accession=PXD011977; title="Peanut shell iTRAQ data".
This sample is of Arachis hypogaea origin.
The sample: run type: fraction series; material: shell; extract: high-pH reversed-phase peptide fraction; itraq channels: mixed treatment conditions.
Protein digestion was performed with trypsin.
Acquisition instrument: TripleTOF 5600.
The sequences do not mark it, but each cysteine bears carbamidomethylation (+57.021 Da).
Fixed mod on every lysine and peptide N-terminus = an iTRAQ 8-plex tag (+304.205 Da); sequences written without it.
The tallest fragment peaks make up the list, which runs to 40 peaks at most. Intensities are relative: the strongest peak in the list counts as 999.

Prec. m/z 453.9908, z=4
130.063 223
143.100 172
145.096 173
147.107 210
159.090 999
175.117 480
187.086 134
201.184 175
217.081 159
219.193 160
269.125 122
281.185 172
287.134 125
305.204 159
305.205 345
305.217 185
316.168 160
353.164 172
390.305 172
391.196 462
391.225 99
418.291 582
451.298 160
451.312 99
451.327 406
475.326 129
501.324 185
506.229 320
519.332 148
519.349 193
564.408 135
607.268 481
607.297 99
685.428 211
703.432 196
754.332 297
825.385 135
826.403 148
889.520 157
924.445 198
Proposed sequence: ITPSWVAFTDSER
Probability correct: 99%
Calculated mass: 1811.9361 Da
Error: -1.1 ppm
Explained intensity: 55%
Cleavages seen: 10 of 12
Residues whose order the peaks leave open: P3-S4, S11-E12
Fragment annotation: 175.117 = y1, 391.196 = y3, 506.229 = y4, 607.268 = y5, 754.332 = y6, 825.385 = y7, 924.445 = y8, 418.291 = b1, 519.349 = b2, 703.432 = b4, 889.520 = b5, 287.134 = y2-NH3, 685.428 = b4-H2O, 390.305 = a1, 217.081 = int. TD, 159.090 = Imm-W